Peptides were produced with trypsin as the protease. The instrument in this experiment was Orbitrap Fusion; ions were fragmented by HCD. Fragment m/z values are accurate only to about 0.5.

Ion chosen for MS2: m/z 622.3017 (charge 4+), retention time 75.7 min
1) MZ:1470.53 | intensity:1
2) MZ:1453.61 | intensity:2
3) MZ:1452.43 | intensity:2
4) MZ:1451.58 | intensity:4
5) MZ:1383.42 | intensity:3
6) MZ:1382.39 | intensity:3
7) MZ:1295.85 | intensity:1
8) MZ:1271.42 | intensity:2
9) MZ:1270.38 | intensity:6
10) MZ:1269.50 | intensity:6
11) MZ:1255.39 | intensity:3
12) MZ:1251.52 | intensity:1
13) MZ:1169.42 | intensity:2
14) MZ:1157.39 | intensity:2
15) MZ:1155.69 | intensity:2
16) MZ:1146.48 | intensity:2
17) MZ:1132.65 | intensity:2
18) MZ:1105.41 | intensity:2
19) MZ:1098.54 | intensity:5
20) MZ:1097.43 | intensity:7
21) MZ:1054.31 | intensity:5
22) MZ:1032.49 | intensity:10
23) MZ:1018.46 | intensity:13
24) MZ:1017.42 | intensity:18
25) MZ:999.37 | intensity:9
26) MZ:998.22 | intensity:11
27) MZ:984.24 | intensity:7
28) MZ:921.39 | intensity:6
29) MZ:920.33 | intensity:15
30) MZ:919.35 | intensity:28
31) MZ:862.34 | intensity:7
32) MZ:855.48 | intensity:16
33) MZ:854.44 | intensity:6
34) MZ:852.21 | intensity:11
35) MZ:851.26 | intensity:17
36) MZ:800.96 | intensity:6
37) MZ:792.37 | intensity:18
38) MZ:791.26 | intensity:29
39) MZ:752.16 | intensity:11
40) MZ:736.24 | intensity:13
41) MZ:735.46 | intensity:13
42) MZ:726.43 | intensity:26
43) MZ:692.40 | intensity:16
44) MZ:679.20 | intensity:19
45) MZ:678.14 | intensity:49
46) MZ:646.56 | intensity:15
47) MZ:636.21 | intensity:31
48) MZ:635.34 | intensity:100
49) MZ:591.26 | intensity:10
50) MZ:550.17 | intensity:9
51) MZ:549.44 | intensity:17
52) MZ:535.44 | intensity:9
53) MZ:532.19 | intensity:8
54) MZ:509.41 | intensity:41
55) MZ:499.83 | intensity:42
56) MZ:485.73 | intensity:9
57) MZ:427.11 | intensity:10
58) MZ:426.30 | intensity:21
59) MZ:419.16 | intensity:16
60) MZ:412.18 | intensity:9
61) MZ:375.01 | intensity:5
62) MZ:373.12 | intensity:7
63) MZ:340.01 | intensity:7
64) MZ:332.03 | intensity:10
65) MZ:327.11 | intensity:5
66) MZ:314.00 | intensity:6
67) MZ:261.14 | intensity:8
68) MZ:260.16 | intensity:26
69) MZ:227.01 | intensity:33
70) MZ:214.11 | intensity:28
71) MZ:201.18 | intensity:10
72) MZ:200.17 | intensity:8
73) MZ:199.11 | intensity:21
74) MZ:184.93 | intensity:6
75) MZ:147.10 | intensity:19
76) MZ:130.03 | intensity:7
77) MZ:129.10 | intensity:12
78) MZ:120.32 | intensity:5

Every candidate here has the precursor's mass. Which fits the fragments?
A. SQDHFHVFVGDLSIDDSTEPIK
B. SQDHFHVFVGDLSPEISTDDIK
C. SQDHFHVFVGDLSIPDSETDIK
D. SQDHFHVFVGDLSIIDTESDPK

(B)
Matched b and y ion counts: 16 for A, 22 for B, 18 for C and 16 for D.

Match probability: 99%
Labelled peaks:
ion	m/z
y1-H2O	129.10
y1	147.10
b2-NH3	199.11
y2	260.16
b3-NH3	314.00
y3	375.01
b7 2+	426.30
b8 2+	499.83
y9 2+	509.41
b9 2+	549.44
y5	591.26
b11 2+	635.34
y6	678.14
y6 isotope	679.20
b13-H2O 2+	726.43
b13 2+	735.46
b6	752.16
y7	791.26
y7 isotope	792.37
b7	851.26
b7 isotope	852.21
b8	998.22
y9	1017.42
y9 isotope	1018.46
b9	1097.43
b9 isotope	1098.54
b11	1269.50
b12	1382.39
b13-H2O	1451.58
b13-H2O isotope	1452.43